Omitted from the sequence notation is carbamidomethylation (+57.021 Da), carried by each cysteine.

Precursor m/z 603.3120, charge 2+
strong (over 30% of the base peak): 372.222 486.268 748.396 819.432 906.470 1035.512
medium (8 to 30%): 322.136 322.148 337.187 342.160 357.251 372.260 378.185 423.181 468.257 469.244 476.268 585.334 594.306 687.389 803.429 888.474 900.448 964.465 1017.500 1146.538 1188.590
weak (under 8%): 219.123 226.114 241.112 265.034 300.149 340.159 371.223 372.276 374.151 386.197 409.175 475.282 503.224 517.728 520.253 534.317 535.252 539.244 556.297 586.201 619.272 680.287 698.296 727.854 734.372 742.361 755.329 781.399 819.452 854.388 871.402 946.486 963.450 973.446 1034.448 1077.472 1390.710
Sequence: GIESAYVNPQK, near certain, 99%
Modified residues: none
Molecular formula: C53H84N14O18
Theoretical neutral mass: 1204.6088 Da
Matched intensity: 57%
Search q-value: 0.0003
Observed mass: 1204.609 Da
Residues the ladder does not order: G1-I2, P9-K11
Assignments:
- 322.136: internal-SAY
- 340.159: internal-NPQ
- 372.222: y(3)
- 468.257: y(4)-H2O
- 469.244: y(4)-NH3
- 486.268: y(4)
- 585.334: y(5)
- 594.306: prec-H2O²⁺
- 748.396: y(6)
- 819.432: y(7)
- 906.470: y(8)
- 1017.500: y(9)-H2O
- 1035.512: y(9)

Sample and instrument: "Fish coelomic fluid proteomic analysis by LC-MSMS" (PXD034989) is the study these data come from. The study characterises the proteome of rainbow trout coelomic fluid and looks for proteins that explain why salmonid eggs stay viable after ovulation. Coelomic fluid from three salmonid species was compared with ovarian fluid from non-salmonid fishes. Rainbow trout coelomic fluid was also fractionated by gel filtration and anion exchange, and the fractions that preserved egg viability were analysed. For digestion, trypsin was used. Instrument for these spectra: timsTOF Pro.